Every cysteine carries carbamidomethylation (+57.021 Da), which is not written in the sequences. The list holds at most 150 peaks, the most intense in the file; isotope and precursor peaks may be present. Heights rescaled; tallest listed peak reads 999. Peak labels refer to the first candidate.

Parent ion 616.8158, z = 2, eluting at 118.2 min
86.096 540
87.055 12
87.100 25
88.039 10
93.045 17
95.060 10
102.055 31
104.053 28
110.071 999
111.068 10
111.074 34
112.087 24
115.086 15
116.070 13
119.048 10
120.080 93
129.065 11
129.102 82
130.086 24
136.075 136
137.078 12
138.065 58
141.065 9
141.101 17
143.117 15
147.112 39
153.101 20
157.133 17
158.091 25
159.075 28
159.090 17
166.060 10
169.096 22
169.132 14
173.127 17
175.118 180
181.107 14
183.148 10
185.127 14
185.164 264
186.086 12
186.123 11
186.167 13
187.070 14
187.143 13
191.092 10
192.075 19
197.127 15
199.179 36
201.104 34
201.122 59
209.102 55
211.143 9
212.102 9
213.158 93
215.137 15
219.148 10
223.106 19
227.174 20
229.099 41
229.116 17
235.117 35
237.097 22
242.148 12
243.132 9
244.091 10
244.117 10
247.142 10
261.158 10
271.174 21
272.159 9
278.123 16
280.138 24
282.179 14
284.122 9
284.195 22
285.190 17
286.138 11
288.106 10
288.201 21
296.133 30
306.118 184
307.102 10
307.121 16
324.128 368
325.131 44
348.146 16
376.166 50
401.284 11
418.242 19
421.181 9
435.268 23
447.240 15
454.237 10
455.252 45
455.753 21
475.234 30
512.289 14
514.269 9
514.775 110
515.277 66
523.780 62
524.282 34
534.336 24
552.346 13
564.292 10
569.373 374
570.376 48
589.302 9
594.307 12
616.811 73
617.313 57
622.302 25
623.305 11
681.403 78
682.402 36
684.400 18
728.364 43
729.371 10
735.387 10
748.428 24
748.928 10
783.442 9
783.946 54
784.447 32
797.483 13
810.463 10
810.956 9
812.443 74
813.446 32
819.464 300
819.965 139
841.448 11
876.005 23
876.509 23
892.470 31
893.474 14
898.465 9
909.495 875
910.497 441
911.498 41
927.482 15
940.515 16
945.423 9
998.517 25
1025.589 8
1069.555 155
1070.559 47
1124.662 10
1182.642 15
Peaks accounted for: [(86.096, "imm L/I"), (87.100, "imm L/I 13C"), (88.039, "a1"), (104.053, "imm M"), (110.071, "imm H"), (111.074, "imm H 13C"), (112.087, "imm R-NH3"), (120.080, "imm F"), (158.091, "y1-NH3"), (159.075, "a2"), (175.118, "y1"), (181.107, "int. AH-CO"), (187.070, "b2"), (201.104, "int. PM-CO"), (209.102, "int. AH"), (219.148, "int. FV-CO"), (229.099, "int. PM"), (235.117, "int. HP"), (247.142, "int. FV"), (261.158, "int. FL"), (271.174, "y2-NH3"), (288.201, "y2"), (296.133, "a3"), (306.118, "b3-H2O"), (307.121, "b3-H2O 13C"), (324.128, "b3"), (325.131, "b3 13C"), (376.166, "int. PMF"), (418.242, "y3-NH3"), (421.181, "b4"), (435.268, "y3"), (455.252, "y7^2"), (455.753, "y7^2 13C"), (475.234, "int. PMFV"), (523.780, "y8^2"), (524.282, "y8^2 13C"), (534.336, "y4"), (616.811, "p^2"), (617.313, "p^2 13C"), (622.302, "int. PMFVF"), (623.305, "int. PMFVF 13C"), (681.403, "y5"), (682.402, "y5 13C"), (735.387, "int. PMFVFL"), (812.443, "y6"), (813.446, "y6 13C"), (892.470, "y7-NH3"), (893.474, "y7-NH3 13C"), (909.495, "y7"), (910.497, "y7 13C"), (911.498, "y7 13C2"), (945.423, "b8")]
Putative peptide: DAHPMFVFLR
Match confidence: near certain, 99%
Modifications: none
Theoretical neutral mass: 1231.6172 Da
Cleavages seen: 8 of 9
Precursor neutral mass: 1231.617 Da
Likely interfering peptide: VIAATNRVDILDPALLR (3+), giving b2 213.158, b3 284.195, y3 401.284, y5 569.373, y6 684.400, y7 797.483, b9 940.515, y9 1025.589, y10 1124.662

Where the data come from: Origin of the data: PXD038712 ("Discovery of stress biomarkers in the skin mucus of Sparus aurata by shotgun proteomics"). The analysed material came from Sparus aurata. Sample conditions: material: skin mucus; treatment: hypoxia. The digestion used trypsin. Note that the instrument was Q Exactive.